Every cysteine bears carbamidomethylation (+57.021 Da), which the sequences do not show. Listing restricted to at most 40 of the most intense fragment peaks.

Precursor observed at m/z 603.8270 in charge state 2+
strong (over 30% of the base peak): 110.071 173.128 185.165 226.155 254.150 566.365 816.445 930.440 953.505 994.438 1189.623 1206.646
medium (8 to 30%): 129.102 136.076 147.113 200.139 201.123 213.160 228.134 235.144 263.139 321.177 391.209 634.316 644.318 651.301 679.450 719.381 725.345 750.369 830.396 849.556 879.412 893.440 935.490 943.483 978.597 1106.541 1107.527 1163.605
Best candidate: [+26.0157]-QVHPDIGISSK, 80%
Observed mass: 1205.639 Da
Peak annotations: 147.113 [y1], 321.177 [y3], 816.445 [y8], 953.505 [y9], 254.150 [b2], 391.209 [b3], 129.102 [y1-H2O], 935.490 [y9-H2O], 226.155 [a2], 1206.646 [precursor], 110.071 [immonium H]

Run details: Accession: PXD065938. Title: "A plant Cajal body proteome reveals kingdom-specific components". In terms of species, the sample is from Nicotiana benthamiana. Experimental condition: material: leaf nuclear fractions and isolated Cajal bodies; extract: fluorescence-activated sorted nuclei and particles, crosslink reversed; method: label-free, Orbitrap Exploris 480, top20 HCD; pooled peak list. Peptides were generated by digestion with trypsin. Multiply charged fragments may be listed at their singly charged m/z, since the data were charge-deconvoluted.